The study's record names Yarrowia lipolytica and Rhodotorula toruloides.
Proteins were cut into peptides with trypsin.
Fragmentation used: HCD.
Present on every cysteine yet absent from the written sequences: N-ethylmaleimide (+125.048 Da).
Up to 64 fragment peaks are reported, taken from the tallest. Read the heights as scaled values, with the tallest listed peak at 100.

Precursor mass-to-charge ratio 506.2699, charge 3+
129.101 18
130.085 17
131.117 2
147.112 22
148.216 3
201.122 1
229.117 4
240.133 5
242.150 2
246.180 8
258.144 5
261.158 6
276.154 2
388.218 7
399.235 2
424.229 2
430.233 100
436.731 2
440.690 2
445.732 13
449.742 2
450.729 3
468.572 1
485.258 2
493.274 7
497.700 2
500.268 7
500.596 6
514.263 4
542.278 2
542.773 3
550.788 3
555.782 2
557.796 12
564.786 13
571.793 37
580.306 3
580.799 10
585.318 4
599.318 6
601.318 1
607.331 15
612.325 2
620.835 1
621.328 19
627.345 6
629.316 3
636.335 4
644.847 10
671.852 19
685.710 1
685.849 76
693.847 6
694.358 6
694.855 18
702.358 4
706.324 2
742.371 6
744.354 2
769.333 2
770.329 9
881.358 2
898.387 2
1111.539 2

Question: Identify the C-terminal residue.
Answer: K = lysine.

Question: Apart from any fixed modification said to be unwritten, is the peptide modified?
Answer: Modifications to report: none.

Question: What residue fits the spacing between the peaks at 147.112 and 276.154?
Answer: The residue mass of glutamate (E) is 129.043, which matches the gap of 129.042.

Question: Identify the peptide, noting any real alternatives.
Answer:
1. LDLREDRETIEK [99%]

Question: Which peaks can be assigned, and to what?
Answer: 147.112 (y1 +K), 276.154 (y2 +E), 388.218 (y6++), 445.732 (y7++ +D), 644.847 (y10++ +LRE), 430.233 (y10+++), 702.358 (y11++ +D), 468.572 (y11+++), 229.117 (b2 +LD), 627.345 (b5 +LRE), 742.371 (b6 +D), 449.742 (b7++ +R), 514.263 (b8++ +E), 564.786 (b9++ +T), 621.328 (b10++ +I), 685.849 (b11++ +E), 129.101 (y1-H2O), 130.085 (y1-NH3), 258.144 (y2-H2O), 601.318 (y5-H2O), 436.731 (y7-H2O++), 636.335 (y10-NH3++), 693.847 (y11-NH3++), 1111.539 (b9-NH3), 555.782 (b9-H2O++), 612.325 (b10-H2O++), 201.122 (a2), 500.268 (prec-H2O+++), 500.596 (prec-NH3+++), 399.235 (internal LRE)